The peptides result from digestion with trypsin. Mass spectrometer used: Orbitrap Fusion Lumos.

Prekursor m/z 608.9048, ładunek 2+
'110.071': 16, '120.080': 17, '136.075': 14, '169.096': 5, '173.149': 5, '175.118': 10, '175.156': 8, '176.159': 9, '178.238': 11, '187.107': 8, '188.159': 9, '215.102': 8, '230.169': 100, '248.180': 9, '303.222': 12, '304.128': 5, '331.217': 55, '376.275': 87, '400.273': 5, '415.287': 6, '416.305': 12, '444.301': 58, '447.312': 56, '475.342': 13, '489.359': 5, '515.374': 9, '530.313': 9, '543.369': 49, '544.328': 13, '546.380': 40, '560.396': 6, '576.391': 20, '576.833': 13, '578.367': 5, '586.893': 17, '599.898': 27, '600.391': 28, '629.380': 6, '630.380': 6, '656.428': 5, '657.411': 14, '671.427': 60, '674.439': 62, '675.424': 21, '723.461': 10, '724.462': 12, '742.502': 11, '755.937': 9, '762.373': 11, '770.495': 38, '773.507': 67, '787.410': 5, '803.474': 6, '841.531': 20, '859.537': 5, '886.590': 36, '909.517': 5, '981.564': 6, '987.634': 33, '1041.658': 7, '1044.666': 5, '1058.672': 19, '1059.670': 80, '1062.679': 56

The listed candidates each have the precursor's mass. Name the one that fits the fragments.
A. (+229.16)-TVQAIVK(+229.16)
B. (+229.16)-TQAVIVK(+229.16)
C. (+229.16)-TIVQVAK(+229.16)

Option C. Matched b and y ions: 6 for A, 7 for B and 12 for C.

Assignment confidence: 99%
Ions assigned: 230.169 cleaved tag, 303.222 a1, 331.217 b1, 376.275 y1, 416.305 a2, 444.301 b2, 447.312 y2, 515.374 a3, 543.369 b3, 546.380 y3, 599.898 prec-18(2+), 600.391 prec-17(2+), 656.428 y4-18, 657.411 y4-17, 671.427 b4, 674.439 y4, 742.502 a5, 770.495 b5, 773.507 y5, 841.531 b6, 886.590 y6